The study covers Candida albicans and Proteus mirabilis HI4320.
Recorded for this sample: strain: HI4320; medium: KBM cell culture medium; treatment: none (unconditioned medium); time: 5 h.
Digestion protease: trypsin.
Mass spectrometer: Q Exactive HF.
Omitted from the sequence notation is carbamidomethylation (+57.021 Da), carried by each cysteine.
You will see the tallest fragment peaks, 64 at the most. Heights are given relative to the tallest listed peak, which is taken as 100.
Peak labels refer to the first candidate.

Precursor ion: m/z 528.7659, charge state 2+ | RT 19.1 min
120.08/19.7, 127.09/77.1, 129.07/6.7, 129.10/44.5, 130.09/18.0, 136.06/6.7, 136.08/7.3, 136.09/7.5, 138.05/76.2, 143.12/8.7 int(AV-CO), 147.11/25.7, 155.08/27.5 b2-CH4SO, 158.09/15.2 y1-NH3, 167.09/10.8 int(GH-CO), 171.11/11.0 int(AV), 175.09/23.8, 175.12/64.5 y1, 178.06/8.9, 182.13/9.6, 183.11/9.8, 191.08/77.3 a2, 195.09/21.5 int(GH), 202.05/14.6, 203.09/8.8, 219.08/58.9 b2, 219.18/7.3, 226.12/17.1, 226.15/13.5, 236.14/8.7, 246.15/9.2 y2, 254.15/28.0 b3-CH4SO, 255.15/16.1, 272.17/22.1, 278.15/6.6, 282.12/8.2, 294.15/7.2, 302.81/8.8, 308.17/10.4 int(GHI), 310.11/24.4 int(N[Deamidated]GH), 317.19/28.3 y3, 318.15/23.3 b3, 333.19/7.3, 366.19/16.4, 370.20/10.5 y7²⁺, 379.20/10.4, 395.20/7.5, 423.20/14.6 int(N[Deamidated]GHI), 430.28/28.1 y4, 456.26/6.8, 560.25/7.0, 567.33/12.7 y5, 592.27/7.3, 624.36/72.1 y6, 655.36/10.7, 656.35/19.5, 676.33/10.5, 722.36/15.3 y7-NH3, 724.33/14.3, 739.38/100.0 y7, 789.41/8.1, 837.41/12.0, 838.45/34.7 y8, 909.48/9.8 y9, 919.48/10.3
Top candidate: M[Oxidation]AVN[Deamidated]GHIAAR
Match probability: 0.99
Other possibilities: none close
Mods: oxidation on M1 and deamidation on N4; Calculated monoisotopic mass: 1055.5182 Da; Mass error: -0.9 ppm; Cleavages seen: 9 of 9; Species: Proteus mirabilis; Neutral mass: 1055.517 Da; Residues whose order the peaks leave open: none